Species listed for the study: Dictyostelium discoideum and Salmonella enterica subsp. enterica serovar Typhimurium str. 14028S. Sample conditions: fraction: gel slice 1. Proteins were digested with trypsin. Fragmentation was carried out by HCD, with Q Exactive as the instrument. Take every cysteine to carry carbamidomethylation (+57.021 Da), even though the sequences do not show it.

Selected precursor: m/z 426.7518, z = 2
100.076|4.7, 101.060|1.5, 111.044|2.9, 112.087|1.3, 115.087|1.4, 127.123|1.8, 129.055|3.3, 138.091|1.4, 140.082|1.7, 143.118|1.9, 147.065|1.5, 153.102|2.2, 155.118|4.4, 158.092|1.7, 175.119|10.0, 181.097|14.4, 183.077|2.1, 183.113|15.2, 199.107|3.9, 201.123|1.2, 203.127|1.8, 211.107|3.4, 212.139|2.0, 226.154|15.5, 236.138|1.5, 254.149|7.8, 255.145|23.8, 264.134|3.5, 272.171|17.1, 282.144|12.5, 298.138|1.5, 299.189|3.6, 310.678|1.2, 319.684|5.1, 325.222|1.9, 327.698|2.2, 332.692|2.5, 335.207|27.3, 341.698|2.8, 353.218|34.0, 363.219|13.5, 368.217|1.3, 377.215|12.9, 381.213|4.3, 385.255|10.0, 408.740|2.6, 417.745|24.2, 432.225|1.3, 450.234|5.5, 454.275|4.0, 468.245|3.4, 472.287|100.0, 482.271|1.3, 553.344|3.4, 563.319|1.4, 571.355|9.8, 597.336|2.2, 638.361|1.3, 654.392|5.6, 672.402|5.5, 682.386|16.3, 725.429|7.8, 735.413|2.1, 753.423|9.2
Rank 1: [+27.9949]-VKPDLPR (90%)
PTMs: formylation on the N-terminus
Cleavages seen: 6 of 6
Stretches of unproven order: none
Ions assigned:
  100.076 a1
  112.087 immonium R-NH3
  158.092 y1-NH3
  175.119 y1
  255.145 y2-NH3
  272.171 y2
  325.222 a3
  335.207 b3-H2O
  353.218 b3
  363.219 y6^2
  385.255 y3
  417.745 parent-H2O^2
  450.234 b4-H2O
  468.245 b4
  482.271 y4-H2O
  563.319 b5-H2O
  597.336 y5
  725.429 y6